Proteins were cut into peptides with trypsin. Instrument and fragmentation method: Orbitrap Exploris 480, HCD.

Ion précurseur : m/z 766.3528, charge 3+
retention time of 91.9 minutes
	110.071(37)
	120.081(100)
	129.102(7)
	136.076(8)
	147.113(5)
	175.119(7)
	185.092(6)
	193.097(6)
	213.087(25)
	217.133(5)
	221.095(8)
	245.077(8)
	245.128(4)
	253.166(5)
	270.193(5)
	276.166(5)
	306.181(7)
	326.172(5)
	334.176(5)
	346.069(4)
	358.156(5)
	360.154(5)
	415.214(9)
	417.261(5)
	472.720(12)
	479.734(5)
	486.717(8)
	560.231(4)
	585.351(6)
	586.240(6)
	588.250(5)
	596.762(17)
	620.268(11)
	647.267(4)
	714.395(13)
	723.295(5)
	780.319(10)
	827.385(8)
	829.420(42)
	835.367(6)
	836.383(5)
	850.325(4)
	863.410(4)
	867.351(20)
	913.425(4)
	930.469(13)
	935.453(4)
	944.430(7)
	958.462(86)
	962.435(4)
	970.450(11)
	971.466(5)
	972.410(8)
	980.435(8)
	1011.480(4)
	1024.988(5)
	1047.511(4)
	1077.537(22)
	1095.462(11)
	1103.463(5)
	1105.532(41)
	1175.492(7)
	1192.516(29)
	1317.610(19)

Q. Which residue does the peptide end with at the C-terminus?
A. A = alanine.

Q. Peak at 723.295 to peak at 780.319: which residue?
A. The gap is 57.024, which matches glycine (G), residue mass 57.021.

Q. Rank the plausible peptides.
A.
1. LRFPAEDEFPDLSGHNNHMA	0.99

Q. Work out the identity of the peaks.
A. immonium F = 120.081, b8 = 958.462, b7 = 829.420, b9 = 1105.532, immonium H = 110.071, y11 = 1192.516, internal PD = 213.087, a9 = 1077.537, y8 = 867.351, b11 = 1317.610, y11++ = 596.762, b6 = 714.395, a8 = 930.469, y10 = 1095.462, b17++ = 970.450, y7 = 780.319, b7++ = 415.214, internal ED = 245.077, y9 = 980.435, y2 = 221.095, y11-NH3 = 1175.492, b5 = 585.351, y5 = 586.240, internal PD-CO = 185.092, b2-NH3 = 253.166, y6 = 723.295, internal FP-CO = 217.133, b8++ = 479.734, b2 = 270.193, internal PDL = 326.172, y11-NH3++ = 588.250, b3 = 417.261, internal FPD = 360.154, y3 = 358.156, b16++ = 913.425, y8-NH3 = 850.325, internal FP = 245.128

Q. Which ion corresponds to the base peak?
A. You are looking at immonium F at m/z 120.081, which corresponds to the immonium ion of phenylalanine.

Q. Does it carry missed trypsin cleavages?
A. No cut occurred after R2, so the count is 1.

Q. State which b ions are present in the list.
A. b2, b3, b5, b6, b7, b8, b9, b11, b16 and b17.

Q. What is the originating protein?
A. Creatine kinase B-type (CKB, Q5EA61), residues 12 to 31.